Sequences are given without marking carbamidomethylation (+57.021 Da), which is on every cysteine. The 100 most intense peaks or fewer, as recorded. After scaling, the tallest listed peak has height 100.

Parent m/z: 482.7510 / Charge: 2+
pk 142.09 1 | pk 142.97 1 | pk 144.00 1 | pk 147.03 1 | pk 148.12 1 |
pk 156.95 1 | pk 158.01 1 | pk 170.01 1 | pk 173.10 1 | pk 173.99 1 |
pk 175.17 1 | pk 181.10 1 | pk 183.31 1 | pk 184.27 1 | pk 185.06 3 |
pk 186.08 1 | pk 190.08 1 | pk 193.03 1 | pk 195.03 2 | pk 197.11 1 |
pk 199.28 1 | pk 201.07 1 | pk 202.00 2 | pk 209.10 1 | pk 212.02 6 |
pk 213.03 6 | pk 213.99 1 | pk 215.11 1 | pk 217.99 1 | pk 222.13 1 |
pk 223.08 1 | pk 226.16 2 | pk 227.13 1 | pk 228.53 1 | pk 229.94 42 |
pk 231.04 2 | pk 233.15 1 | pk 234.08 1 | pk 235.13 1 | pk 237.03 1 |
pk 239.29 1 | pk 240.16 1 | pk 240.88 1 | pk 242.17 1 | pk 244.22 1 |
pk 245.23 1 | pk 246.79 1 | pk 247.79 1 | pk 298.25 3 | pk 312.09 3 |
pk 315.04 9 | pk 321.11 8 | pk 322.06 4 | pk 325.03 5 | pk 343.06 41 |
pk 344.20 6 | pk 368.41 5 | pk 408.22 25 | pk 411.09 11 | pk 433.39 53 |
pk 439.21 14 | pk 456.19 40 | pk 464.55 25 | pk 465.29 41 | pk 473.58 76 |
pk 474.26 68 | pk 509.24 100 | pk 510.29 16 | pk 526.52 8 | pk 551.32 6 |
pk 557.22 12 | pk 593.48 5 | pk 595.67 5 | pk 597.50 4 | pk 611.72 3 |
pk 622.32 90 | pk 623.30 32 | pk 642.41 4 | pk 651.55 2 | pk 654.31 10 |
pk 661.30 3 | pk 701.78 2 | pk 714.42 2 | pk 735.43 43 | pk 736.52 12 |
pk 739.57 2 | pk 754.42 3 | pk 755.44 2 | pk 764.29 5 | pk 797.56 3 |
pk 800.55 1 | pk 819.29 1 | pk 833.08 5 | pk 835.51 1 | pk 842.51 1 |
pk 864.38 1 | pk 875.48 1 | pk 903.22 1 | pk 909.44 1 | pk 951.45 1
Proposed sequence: DNLLTSSSK
ID confidence: 0.99
Runners-up: nothing close
Monoisotopic mass: 963.4873 Da; Bond coverage: 5 of 8; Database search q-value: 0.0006; Organism: Homo sapiens; Observed mass: 963.487 Da
Peak assignments: 321.11 -> y3; 408.22 -> y4; 509.24 -> y5; 622.32 -> y6; 735.43 -> y7; 368.41 -> y7^2; 229.94 -> b2; 343.06 -> b3; 456.19 -> b4; 557.22 -> b5; 212.02 -> b2-H2O; 325.03 -> b3-H2O; 439.21 -> b4-NH3; 714.42 -> b7-NH3; 202.00 -> a2; 315.04 -> a3; 473.58 -> p-H2O^2; 510.29 -> y5 isotope; 623.30 -> y6 isotope; 736.52 -> y7 isotope

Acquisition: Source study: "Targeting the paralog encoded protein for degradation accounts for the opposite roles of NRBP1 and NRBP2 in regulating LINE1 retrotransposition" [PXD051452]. organism=Homo sapiens. Sample conditions: strain: MCF-7; material: cells; extract: immunoprecipitate, in-gel trypsin digest. Digestion: trypsin. MS2 resolution: low (0.5 m/z tolerance).